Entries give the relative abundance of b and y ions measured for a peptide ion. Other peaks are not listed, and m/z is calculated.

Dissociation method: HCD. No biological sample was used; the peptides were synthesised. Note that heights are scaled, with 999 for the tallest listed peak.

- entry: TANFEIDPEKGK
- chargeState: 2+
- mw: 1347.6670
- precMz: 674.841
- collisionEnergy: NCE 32
mz           RA           label
147.113      30           y1
173.092      240          b2
204.134      140          y2
287.135      250          b3
332.229      160          y3
337.179      10           y6++
434.203      90           b4
461.272      30           y4
531.777      90           y9++
558.325      999          y5
563.246      90           b5
588.798      230          y10++
624.317      50           y11++
673.352      280          y6
786.436      340          y7
791.357      20           b7
915.478      470          y8
1062.547     300          y9
1176.589     190          y10

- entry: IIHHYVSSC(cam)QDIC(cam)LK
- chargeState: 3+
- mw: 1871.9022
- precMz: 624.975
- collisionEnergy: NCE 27
mz           RA           label
147.113      350          y1
227.175      110          b2
251.150      100          b4++
260.197      80           y2
332.682      210          b5++
364.234      120          b3
382.216      509          b6++
420.228      509          y3
425.732      350          b7++
468.717      509          y7++
501.293      230          b4
533.312      360          y4
549.263      100          b9++
555.750      190          y9++
605.284      80           y10++
613.293      200          b10++
648.339      859          y5
664.357      559          b5
670.806      490          b11++
755.345      120          y12++
763.425      539          b6
776.397      869          y6
823.874      999          y13++
850.457      250          b7
880.416      110          y14++
936.428      519          y7
1023.460     360          y8
1110.492     749          y9
1372.624     80           y11

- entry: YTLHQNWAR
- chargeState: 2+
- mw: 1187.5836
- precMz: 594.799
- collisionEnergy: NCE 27
mz           RA           label
175.119      130          y1
246.156      70           y2
265.118      210          b2
406.202      999          y6++
432.235      70           y3
462.744      739          y7++
513.267      450          y8++
515.261      180          b4
546.278      290          y4
643.320      90           b5
674.337      679          y5
757.363      30           b6
811.396      569          y6
924.480      270          y7
943.442      30           b7
1014.479     40           b8
1025.528     30           y8

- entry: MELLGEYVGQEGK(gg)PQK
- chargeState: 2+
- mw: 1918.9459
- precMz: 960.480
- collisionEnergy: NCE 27
mz           RA           label
147.113      20           y1
261.090      450          b2
275.171      50           y2
372.224      689          y3
374.174      699          b3
487.258      100          b4
544.280      40           b5
671.383      200          y5
673.323      170          b6
717.355      80           y12++
773.897      160          y13++
800.426      140          y6
830.439      150          y14++
836.386      130          b7
928.485      80           y7
935.454      120          b8
985.506      999          y8
992.476      30           b9
1084.575     460          y9
1120.534     50           b10
1247.638     460          y10
1249.577     50           b11
1376.680     140          y11
1433.702     669          y12
1546.786     140          y13
1548.736     170          b13

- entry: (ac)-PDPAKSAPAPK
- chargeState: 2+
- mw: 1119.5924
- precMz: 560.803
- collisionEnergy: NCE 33
mz           RA           label
147.113      250          y1
244.166      869          y2
255.098      150          b2
315.203      50           y3
349.713      40           y7++
352.150      130          b3
385.232      40           y8++
412.255      200          y4
423.187      40           b4
433.758      999          y9++
483.293      100          y5
551.282      90           b5
570.325      230          y6
638.314      50           b6
698.420      170          y7
709.352      180          b7
769.457      160          y8
866.509      300          y9
877.441      170          b9
981.536      160          y10